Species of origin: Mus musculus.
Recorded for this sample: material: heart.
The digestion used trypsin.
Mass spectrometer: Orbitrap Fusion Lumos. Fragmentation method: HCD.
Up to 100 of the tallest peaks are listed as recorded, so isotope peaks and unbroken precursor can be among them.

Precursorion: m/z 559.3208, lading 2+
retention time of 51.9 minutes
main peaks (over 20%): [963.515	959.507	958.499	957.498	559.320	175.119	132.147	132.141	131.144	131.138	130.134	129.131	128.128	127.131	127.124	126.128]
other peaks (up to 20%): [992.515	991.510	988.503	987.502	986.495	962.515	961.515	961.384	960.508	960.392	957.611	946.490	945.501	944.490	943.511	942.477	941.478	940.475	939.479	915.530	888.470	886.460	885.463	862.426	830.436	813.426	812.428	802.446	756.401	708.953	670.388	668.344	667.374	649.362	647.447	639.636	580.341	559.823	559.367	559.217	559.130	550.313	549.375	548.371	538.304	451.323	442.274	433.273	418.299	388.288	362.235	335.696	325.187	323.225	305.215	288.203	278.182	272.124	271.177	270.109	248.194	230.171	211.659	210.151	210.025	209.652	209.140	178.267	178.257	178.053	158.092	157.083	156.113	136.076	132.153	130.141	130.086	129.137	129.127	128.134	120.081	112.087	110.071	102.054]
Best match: [TMTpro]-GAFSYLR
Posterior probability: 0.99
Runners-up: none close
Mods: a TMTpro tag on the N-terminus | Chemical formula: C46[13C]7H81N11[15N]2O13 | Precursor error: +1.6 ppm | Share of listed intensity explained: 62% | Bond coverage: 6 of 6 | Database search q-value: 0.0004 | Protein's organism: Mus musculus | Stretches of unproven order: none
Marked peaks:
Imm-R-NH3: 112.087
Imm-F: 120.081
tag reporter: 126.128
tag reporter: 127.124
tag reporter: 127.131
tag reporter: 128.128
tag reporter: 128.134
tag reporter: 129.127
tag reporter: 129.131
tag reporter: 129.137
tag reporter: 130.134
tag reporter: 130.141
tag reporter: 131.138
tag reporter: 131.144
tag reporter: 132.141
tag reporter: 132.147
tag reporter: 132.153
Imm-Y: 136.076
y1-NH3: 158.092
y1: 175.119
y2-NH3: 271.177
y2: 288.203
tag ion: 305.215
b1: 362.235
b2: 433.273
y4: 538.304
parent-H2O++: 550.313
parent++: 559.320
parent++ M+1: 559.823
b3: 580.341
b4-H2O: 649.362
b4: 667.374
y5-NH3: 668.344
y6: 756.401
a5: 802.446
b5-H2O: 812.428
b5-H2O M+1: 813.426
b5: 830.436